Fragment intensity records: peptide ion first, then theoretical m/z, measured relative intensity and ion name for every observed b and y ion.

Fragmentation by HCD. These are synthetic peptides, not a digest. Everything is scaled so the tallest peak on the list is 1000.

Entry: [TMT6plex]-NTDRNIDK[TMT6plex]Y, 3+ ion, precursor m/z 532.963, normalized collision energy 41
182.081 <184> "y(1)"
344.213 <290> "b(1)"
358.698 <355> "b(4)++"
415.720 <118> "b(5)++"
445.261 <211> "b(2)"
519.301 <250> "y(6)++"
529.775 <947> "b(7)++"
539.339 <1000> "y(2)"
560.288 <855> "b(3)"
576.814 <53> "y(7)++"
627.338 <66> "y(8)++"
654.366 <605> "y(3)"
767.450 <184> "y(4)"
881.493 <290> "y(5)"
1058.543 <132> "b(7)"

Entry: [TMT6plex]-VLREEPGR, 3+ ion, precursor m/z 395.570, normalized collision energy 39
165.100 <80> "y(3)++"
175.119 <730> "y(1)"
232.140 <90> "y(2)"
299.716 <190> "b(3)++"
329.193 <1000> "y(3)"
329.239 <440> "b(1)"
364.237 <120> "b(4)++"
428.758 <330> "b(5)++"
442.323 <250> "b(2)"
458.236 <150> "y(4)"
477.285 <90> "b(6)++"
505.795 <210> "b(7)++"
587.278 <160> "y(5)"
856.464 <30> "y(7)"

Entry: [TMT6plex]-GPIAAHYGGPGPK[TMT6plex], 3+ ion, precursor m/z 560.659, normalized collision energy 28
237.168 <30> "y(2)++"
287.192 <30> "b(1)"
314.205 <130> "y(4)++"
342.716 <40> "y(5)++"
376.276 <50> "y(1)"
388.734 <600> "b(6)++"
452.758 <30> "y(7)++"
470.266 <140> "b(7)++"
473.328 <250> "y(2)"
497.328 <70> "b(3)"
498.777 <200> "b(8)++"
521.288 <70> "y(8)++"
527.288 <220> "b(9)++"
530.350 <160> "y(3)"
556.806 <10> "y(9)++"
568.366 <330> "b(4)"
575.814 <10> "b(10)++"
604.325 <40> "b(11)++"
627.403 <350> "y(4)"
639.403 <1000> "b(5)"
684.424 <220> "y(5)"
697.393 <10> "y(12)++"
741.446 <560> "y(6)"
776.462 <140> "b(6)"
904.509 <250> "y(7)"
939.525 <10> "b(7)"
996.546 <10> "b(8)"
1041.568 <10> "y(8)"
1053.568 <30> "b(9)"

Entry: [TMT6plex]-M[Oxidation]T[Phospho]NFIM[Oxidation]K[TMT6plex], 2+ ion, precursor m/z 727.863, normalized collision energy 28
376.276 <460> "y(1)"
377.206 <350> "b(1)"
523.311 <410> "y(2)"
558.220 <500> "b(2)"
636.395 <290> "y(3)"
672.263 <120> "b(3)"
783.464 <200> "y(4)"
819.331 <170> "b(4)"
897.507 <1000> "y(5)"
932.415 <160> "b(5)"
1078.521 <50> "y(6)"

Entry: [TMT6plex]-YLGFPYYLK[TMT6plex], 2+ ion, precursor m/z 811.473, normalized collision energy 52
376.276 <270> "y(1)"
393.234 <1000> "b(1)"
489.360 <100> "y(2)"
506.318 <310> "b(2)"
563.339 <400> "b(3)"
652.423 <40> "y(3)"
710.407 <80> "b(4)"
815.486 <10> "y(4)"

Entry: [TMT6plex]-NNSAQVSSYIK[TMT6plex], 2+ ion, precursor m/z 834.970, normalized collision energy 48
344.213 <1000> "b(1)"
376.276 <890> "y(1)"
458.256 <710> "b(2)"
489.360 <250> "y(2)"
545.288 <860> "b(3)"
616.325 <670> "b(4)"
652.423 <80> "y(3)"
739.455 <60> "y(4)"
744.384 <570> "b(5)"
826.487 <60> "y(5)"
843.452 <130> "b(6)"
925.556 <20> "y(6)"
930.484 <70> "b(7)"
1017.516 <30> "b(8)"

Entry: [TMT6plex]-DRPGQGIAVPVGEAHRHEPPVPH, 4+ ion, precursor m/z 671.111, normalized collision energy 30
156.077 <310> "y(1)"
253.130 <965> "y(2)"
512.790 <103> "b(8)++"
546.303 <207> "y(5)"
562.325 <276> "b(9)++"
624.013 <34> "b(16)+++"
660.385 <103> "b(11)++"
669.699 <103> "b(17)+++"
712.714 <552> "b(18)+++"
745.064 <345> "b(19)+++"
753.417 <69> "b(13)++"
777.415 <241> "b(20)+++"
779.897 <34> "y(14)++"
810.438 <1000> "b(21)+++"
1068.567 <138> "b(18)++"
1123.642 <34> "b(9)"

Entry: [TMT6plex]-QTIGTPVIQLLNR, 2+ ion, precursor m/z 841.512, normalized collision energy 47
175.119 <580> "y(1)"
289.162 <130> "y(2)"
358.229 <1000> "b(1)"
402.246 <120> "y(3)"
459.276 <580> "b(2)"
515.330 <100> "y(4)"
572.361 <200> "b(3)"
629.382 <280> "b(4)"
643.389 <60> "y(5)"
730.430 <390> "b(5)"
756.473 <50> "y(6)"
827.482 <20> "b(6)"
855.541 <10> "y(7)"
926.551 <200> "b(7)"
952.594 <110> "y(8)"
1039.635 <40> "b(8)"
1053.641 <20> "y(9)"
1110.663 <70> "y(10)"
1167.693 <10> "b(9)"
1223.747 <30> "y(11)"
1280.778 <20> "b(10)"
1324.795 <20> "y(12)"

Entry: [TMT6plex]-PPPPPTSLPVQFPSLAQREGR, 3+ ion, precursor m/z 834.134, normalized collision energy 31
175.119 <100> "y(1)"
232.140 <190> "y(2)"
259.146 <10> "y(4)++"
327.223 <60> "b(1)"
361.183 <20> "y(3)"
424.276 <40> "b(2)"
507.278 <90> "y(9)++"
521.328 <20> "b(3)"
580.812 <50> "y(10)++"
644.841 <40> "y(11)++"
645.343 <30> "y(5)"
716.380 <10> "y(6)"
742.902 <180> "y(13)++"
799.444 <40> "y(14)++"
829.464 <70> "y(7)"
903.514 <110> "b(7)"
942.010 <20> "y(17)++"
990.537 <150> "y(18)++"
1013.549 <170> "y(9)"
1016.598 <340> "b(8)"
1039.063 <410> "y(19)++"
1070.609 <30> "b(18)++"
1087.589 <1000> "y(20)++"
1135.131 <200> "b(19)++"
1160.617 <70> "y(10)"
1163.641 <160> "b(20)++"
1212.719 <50> "b(10)"
1288.676 <30> "y(11)"
1340.778 <20> "b(11)"
1387.744 <20> "y(12)"
1484.797 <50> "y(13)"
1487.846 <30> "b(12)"

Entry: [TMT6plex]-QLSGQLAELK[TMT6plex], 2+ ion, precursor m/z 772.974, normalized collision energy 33
358.229 <1000> "b(1)"
376.276 <640> "y(1)"
471.313 <470> "b(2)"
489.360 <480> "y(2)"
558.345 <240> "b(3)"
615.366 <90> "b(4)"
618.402 <210> "y(3)"
689.440 <280> "y(4)"
743.425 <270> "b(5)"
802.524 <150> "y(5)"
856.509 <160> "b(6)"
927.546 <110> "b(7)"
930.582 <40> "y(6)"
987.604 <110> "y(7)"
1056.589 <160> "b(8)"
1074.636 <180> "y(8)"
1169.673 <70> "b(9)"
1187.720 <150> "y(9)"